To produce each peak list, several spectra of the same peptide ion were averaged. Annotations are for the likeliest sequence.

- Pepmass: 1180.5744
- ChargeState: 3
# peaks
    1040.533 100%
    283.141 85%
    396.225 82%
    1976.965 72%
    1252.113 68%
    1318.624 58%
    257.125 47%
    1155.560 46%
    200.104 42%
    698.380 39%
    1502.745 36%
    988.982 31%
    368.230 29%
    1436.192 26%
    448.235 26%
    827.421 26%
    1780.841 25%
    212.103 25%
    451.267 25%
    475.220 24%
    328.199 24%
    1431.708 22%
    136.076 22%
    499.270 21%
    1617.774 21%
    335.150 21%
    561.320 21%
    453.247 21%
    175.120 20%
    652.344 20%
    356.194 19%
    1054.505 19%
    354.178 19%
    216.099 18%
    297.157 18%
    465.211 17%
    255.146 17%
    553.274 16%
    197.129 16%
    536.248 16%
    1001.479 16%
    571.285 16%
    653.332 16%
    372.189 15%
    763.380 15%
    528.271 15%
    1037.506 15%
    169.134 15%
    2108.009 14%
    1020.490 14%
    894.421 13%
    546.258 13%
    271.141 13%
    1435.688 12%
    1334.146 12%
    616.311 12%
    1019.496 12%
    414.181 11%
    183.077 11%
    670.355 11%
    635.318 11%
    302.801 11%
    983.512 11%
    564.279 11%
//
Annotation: 175.120 = y1 +R, 335.150 = y2 +C[Carbamidomethyl], 448.235 = y3 +L, 561.320 = y4 +L, 698.380 = y5 +H, 827.421 = y6 +E, 983.512 = y8 +GV, 1040.533 = y9 +G, 1155.560 = y10 +D, 1318.624 = y11 +Y, 1431.708 = y12 +L, 1502.745 = y13 +A, 1617.774 = y14 +D, 1780.841 = y15 +Y, 1976.965 = y17 +PV, 988.982 = y17^2, 2108.009 = y18 +M, 1054.505 = y18^2, 1252.113 = y23^2, 1435.688 = y26^2 +FGY, 200.104 = b2 +AQ, 257.125 = b3 +G, 356.194 = b4 +V, 571.285 = b6 +NT, 670.355 = b7 +V, 1037.506 = b10 +FGY, 183.077 = b2-NH3, 553.274 = b6-H2O, 652.344 = b7-H2O, 653.332 = b7-NH3, 1019.496 = b10-H2O, 1020.490 = b10-NH3, 328.199 = a4, 169.134 = internal PV-CO, 197.129 = internal PV, 212.103 = internal PGG, 216.099 = internal NT, 271.141 = internal GVN, 283.141 = internal PGGA, 372.189 = internal GVNT, 396.225 = internal PGGAI, 465.211 = internal FGYP, 475.220 = internal PVYD, 546.258 = internal PVYDA, 136.076 = imm(Y), 1436.192 = y26^2 13C
Call: AQGVNTVFGYPGGAIMPVYDALYDGGVEHLLC[Carbamidomethyl]R (0.99)
Mods: carbamidomethylation on C32; Chemical formula: C159H239N41O47S2; Monoisotopic mass: 3538.7013 Da; Matched intensity: 82%; Protein: Putative acetolactate synthase isozyme 2 large subunit (ilvG, P0DP89); Species: Escherichia coli; Residues the ladder does not order: A1-Q2, N5-T6, F8-Y10, P11-I15, P17-V18, G26-V27

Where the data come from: Taxon: Escherichia coli. Fragmentation: HCD.